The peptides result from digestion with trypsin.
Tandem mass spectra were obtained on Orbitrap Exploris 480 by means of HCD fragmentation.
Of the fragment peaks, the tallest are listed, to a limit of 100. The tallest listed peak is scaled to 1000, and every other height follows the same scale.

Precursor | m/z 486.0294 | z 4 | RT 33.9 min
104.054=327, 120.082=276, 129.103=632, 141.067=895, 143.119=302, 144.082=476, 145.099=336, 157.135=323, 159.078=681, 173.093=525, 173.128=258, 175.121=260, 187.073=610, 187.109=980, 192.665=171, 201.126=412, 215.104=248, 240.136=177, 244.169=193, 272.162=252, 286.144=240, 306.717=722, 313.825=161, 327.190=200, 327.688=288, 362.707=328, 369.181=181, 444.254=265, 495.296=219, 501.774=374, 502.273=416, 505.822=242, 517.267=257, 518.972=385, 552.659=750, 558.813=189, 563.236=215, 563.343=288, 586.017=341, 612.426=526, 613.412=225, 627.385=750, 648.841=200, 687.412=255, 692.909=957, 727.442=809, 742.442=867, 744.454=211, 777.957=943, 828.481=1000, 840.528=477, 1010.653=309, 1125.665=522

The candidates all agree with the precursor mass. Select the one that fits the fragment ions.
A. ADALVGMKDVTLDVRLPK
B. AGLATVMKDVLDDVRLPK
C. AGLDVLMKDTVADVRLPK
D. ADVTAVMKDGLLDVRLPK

Choice D, ADVTAVMKDGLLDVRLPK. Matched b and y ions per candidate: 6 for A, 4 for B, 5 for C and 19 for D.

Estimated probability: 99%
Assigned peaks: 104.054 = imm. M | 129.103 = y_1-H2O | 145.099 = int. TA-CO | 159.078 = a_2 | 173.093 = int. TA | 173.128 = int. VT-CO | 187.073 = b_2 | 187.109 = int. DV-CO | 201.126 = int. VT | 215.104 = int. DV | 244.169 = y_2 | 272.162 = int. VTA | 286.144 = b_3 | 306.717 = y_5++ | 369.181 = b_4-H2O | 495.296 = y_13+++ | 505.822 = y_9++ | 518.972 = y_14+++ | 552.659 = y_15+++ | 563.343 = y_10++ | 612.426 = y_5 | 627.385 = y_11++ | 692.909 = y_12++ | 727.442 = y_6 | 742.442 = y_13++ | 777.957 = y_14++ | 828.481 = y_15++ | 840.528 = y_7 | 1010.653 = y_9 | 1125.665 = y_10